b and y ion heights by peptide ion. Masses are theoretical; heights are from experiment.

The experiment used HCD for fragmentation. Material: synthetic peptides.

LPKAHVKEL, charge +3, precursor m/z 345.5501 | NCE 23
132.102 10 y1
389.239 30 y3
412.753 60 y7^2+
452.274 60 b8^2+
461.279 999 y8^2+
488.308 20 y4
625.367 20 y5
696.404 70 y6
824.499 20 y7

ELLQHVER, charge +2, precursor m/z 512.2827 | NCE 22
175.119 470 y1
243.134 689 b2
270.648 30 y4^2+
304.162 230 y2
334.677 170 y5^2+
356.218 200 b3
391.219 999 y6^2+
403.230 320 y3
447.761 340 y7^2+
540.289 889 y4
621.336 150 b5
668.347 669 y5
720.404 140 b6
781.432 559 y6
849.446 280 b7

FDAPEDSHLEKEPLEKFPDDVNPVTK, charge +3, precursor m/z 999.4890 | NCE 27
248.160 158 y2
263.103 158 b2
334.140 105 b3
444.282 210 y4
630.335 105 y11^2+
657.393 105 y6
675.262 53 b6
772.420 105 y7
799.925 315 y14^2+
804.881 53 b14^2+
869.402 158 b15^2+
899.353 53 b8
933.449 368 b16^2+
984.500 999 y9
993.015 105 y17^2+
1006.984 683 b17^2+
1012.437 53 b9
1049.557 53 y18^2+
1113.023 53 b19^2+
1131.568 315 y10
1141.480 105 b10
1161.602 158 y20^2+
1170.537 53 b20^2+
1219.116 53 y21^2+
1259.663 105 y11
1277.093 158 b22^2+
1332.164 105 y23^2+
1375.153 53 b24^2+
1398.617 105 b12

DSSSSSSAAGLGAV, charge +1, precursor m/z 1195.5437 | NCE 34
118.086 234 y1
189.123 234 y2
203.066 468 b2
246.145 562 y3
290.098 297 b3
359.229 375 y4
377.130 484 b4
416.250 265 y5
464.162 484 b5
487.287 500 y6
551.194 375 b6
558.325 156 y7
638.226 453 b7
645.357 125 y8
709.263 780 b8
780.301 749 b9
837.322 999 b10
950.406 219 b11
1007.428 265 b12
1078.465 94 b13

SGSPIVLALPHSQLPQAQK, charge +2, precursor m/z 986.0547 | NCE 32
147.113 40 y1
232.093 30 b3
275.171 50 y2
329.146 90 b4
346.208 120 y3
442.230 230 b5
474.267 10 y4
518.780 20 y9^2+
541.298 190 b6
567.307 90 y10^2+
571.320 619 y5
623.849 20 y11^2+
654.382 120 b7
659.367 20 y12^2+
684.404 100 y6
715.909 20 y13^2+
725.419 260 b8
765.444 50 y14^2+
812.462 50 y7
813.454 20 b16^2+
838.503 80 b9
870.512 50 y16^2+
899.495 160 y8
914.028 10 y17^2+
1036.553 110 y9
1133.606 999 y10
1246.690 200 y11
1287.706 20 b13
1317.727 210 y12
1400.790 90 b14
1430.811 190 y13
1529.880 60 y14
1625.901 20 b16
1642.964 10 y15

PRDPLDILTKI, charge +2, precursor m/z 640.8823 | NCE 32
132.102 48 y1
254.161 96 b2
260.197 493 y2
347.680 132 b6^2+
361.245 289 y3
369.188 241 b3
404.222 120 b7^2+
460.764 72 b8^2+
474.329 72 y4
511.287 120 b9^2+
575.335 108 b10^2+
579.325 48 b5
587.413 108 y5
694.352 999 b6
807.436 734 b7
912.576 60 y8
920.520 927 b8
1021.568 505 b9
1027.603 36 y9
1149.663 24 b10

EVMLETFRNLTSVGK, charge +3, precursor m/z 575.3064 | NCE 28
147.113 40 y1
204.134 110 y2
229.118 120 b2
303.203 30 y3
360.159 20 b3
390.235 40 y4
437.759 30 y8^2+
491.282 70 y5
511.293 80 y9^2+
561.817 430 y10^2+
604.366 10 y6
626.338 999 y11^2+
682.880 749 y12^2+
718.409 20 y7
748.401 779 y13^2+
797.935 20 y14^2+

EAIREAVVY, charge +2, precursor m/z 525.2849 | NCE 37
182.081 639 y1
201.087 30 b2
281.150 160 y2
335.680 20 b6^2+
470.272 70 b4
599.315 90 b5
670.352 529 b6
736.399 20 y6
769.420 999 b7
849.483 30 y7
868.489 190 b8

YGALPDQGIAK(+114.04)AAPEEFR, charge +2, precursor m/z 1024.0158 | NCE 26
175.119 20 y1
221.092 40 b2
292.129 280 b3
322.187 60 y2
405.213 90 b4
451.230 20 y3
617.293 40 b6
677.325 360 y5
715.873 20 y12^2+
745.352 30 b7
748.362 160 y6
773.386 10 y13^2+
802.373 40 b8
819.400 210 y7
821.913 999 y14^2+
878.455 160 y15^2+
913.973 40 y16^2+
915.457 70 b9
942.484 20 y17^2+
986.494 50 b10
1061.537 130 y8
1132.575 230 y9
1228.632 80 b11
1245.659 50 y10
1299.669 60 b12
1302.680 150 y11
1370.706 130 b13
1430.739 60 y12
1545.766 30 y13
1642.818 290 y14

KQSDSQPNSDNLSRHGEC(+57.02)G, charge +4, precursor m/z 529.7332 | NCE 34
230.114 10 b4^2+
236.070 220 y2
257.161 50 b2
273.630 60 b5^2+
337.659 20 b6^2+
344.193 50 b3
365.113 10 y3
401.667 10 y7^2+
422.134 20 y4
458.209 20 y8^2+
459.220 240 b4
481.541 460 y13^3+
515.230 90 y9^2+
546.252 230 b5
559.193 70 y5
572.744 70 y10^2+
616.260 290 y11^2+
673.281 320 y12^2+
674.310 220 b6
715.294 40 y6
721.807 999 y13^2+
802.326 90 y7
915.410 20 y8
1029.453 40 y9
1144.480 10 y10
1231.512 20 y11

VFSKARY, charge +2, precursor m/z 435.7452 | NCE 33
182.081 20 y1
247.144 70 b2
269.161 30 y4^2+
312.677 100 y5^2+
338.182 20 y2
345.208 10 b6^2+
386.211 240 y6^2+
409.219 150 y3
537.314 150 y4
624.346 999 y5
771.415 310 y6

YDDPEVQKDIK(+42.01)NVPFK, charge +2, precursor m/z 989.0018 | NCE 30
147.113 110 y1
279.098 30 b2
294.181 130 y2
391.234 999 y3
394.124 110 b3
490.302 100 y4
491.177 40 b4
604.345 80 y5
620.220 120 b5
629.861 10 y10^2+
679.396 50 y11^2+
719.288 140 b6
743.917 10 y12^2+
774.451 110 y6
792.443 709 y13^2+
793.888 10 b13^2+
847.347 60 b7
849.957 120 y14^2+
887.535 70 y7
907.470 20 y15^2+
1002.562 130 y8
1090.469 50 b9
1130.657 150 y9
1203.553 50 b10
1258.715 150 y10
1357.784 50 y11
1373.658 10 b11
1586.770 70 b13